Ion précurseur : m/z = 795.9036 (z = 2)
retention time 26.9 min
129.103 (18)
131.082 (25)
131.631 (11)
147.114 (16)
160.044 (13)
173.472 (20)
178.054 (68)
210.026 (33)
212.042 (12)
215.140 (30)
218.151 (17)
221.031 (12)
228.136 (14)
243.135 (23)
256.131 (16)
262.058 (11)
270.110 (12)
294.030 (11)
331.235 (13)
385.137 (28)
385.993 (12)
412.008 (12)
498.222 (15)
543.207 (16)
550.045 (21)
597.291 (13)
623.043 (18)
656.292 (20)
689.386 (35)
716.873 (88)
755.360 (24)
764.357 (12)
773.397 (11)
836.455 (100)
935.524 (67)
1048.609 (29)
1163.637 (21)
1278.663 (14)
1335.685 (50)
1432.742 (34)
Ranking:
- [Carbamidomethyl]-TPGDDLVFTQELAK (75%)
Peak labels:
| m/z | ion |
|---|---|
| 129.103 | y1-H2O |
| 131.082 | a1 |
| 147.114 | y1 |
| 215.140 | int. EL-CO |
| 218.151 | y2 |
| 228.136 | a2 |
| 243.135 | int. EL |
| 256.131 | b2 |
| 270.110 | int. PGD |
| 331.235 | y3 |
| 385.137 | int. PGDD |
| 498.222 | int. PGDDL |
| 543.207 | b5 |
| 597.291 | int. PGDDLV |
| 656.292 | b6 |
| 689.386 | y6 |
| 716.873 | y13++ |
| 755.360 | b7 |
| 836.455 | y7 |
| 935.524 | y8 |
| 1048.609 | y9 |
| 1163.637 | y10 |
| 1278.663 | y11 |
| 1335.685 | y12 |
| 1432.742 | y13 |

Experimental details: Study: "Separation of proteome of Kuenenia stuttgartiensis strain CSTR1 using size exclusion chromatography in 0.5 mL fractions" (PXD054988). Sample organism: Candidatus Kuenenia stuttgartensis. Sample details: run type: fraction series; strain: CSTR1; material: cell extract; extract: size exclusion fraction F18 (0.5 mL); fraction: F18. Proteins were proteolysed with trypsin. Recorded with HCD fragmentation (instrument: Orbitrap Fusion).